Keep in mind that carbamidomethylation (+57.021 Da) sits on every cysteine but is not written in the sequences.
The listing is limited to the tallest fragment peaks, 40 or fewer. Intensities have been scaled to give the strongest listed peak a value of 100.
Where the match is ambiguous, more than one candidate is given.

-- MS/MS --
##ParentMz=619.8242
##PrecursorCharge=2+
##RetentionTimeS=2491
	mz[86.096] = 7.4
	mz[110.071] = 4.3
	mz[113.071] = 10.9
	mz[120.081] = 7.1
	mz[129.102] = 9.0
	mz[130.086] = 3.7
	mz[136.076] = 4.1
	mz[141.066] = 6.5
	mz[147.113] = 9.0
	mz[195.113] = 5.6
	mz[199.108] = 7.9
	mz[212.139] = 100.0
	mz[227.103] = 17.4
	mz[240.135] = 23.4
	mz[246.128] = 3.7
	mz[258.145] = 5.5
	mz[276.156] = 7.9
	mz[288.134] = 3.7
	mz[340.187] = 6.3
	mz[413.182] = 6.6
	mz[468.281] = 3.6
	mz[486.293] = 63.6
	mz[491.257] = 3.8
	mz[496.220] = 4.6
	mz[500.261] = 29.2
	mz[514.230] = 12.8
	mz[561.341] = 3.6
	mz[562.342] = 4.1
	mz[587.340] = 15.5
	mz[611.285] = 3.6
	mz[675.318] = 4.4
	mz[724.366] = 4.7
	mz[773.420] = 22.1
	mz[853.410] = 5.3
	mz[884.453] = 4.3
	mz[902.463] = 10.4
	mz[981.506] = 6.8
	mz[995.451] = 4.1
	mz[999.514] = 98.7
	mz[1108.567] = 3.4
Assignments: 147.113 -> y1 | 276.156 -> y2 | 486.293 -> y4 | 587.340 -> y5 | 773.420 -> y6 | 902.463 -> y7 | 999.514 -> y8 | 500.261 -> y8 2+ | 141.066 -> b1 | 240.135 -> b2 | 129.102 -> y1-H2O | 130.086 -> y1-NH3 | 258.145 -> y2-H2O | 468.281 -> y4-H2O | 884.453 -> y7-H2O | 981.506 -> y8-H2O | 491.257 -> y8-H2O 2+ | 113.071 -> a1 | 212.139 -> a2 | 199.108 -> internal-TP | 227.103 -> internal-PE | 288.134 -> internal-WT | 340.187 -> internal-PIE | 413.182 -> internal-PEW | 514.230 -> internal-PEWT | 611.285 -> internal-PEWTP | 724.366 -> internal-PEWTPI | 86.096 -> imm. L/I
Likeliest peptide: (+26)-NVPEWTPIEK - good, 85%
Mods: an acetaldehyde adduct on the N-terminus
Theoretical neutral mass: 1237.6343 Da
Share of listed intensity explained: 90%
Neutral mass: 1237.634 Da
Stretches of unproven order: P7-I8

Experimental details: The material is from Prevotella intermedia ATCC 25611 = DSM 20706. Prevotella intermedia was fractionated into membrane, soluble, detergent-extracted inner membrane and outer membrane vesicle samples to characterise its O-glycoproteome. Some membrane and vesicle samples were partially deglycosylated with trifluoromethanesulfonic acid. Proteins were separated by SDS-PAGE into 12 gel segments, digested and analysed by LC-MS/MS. Protease for the digest: trypsin. Source instrument: Orbitrap Fusion Lumos.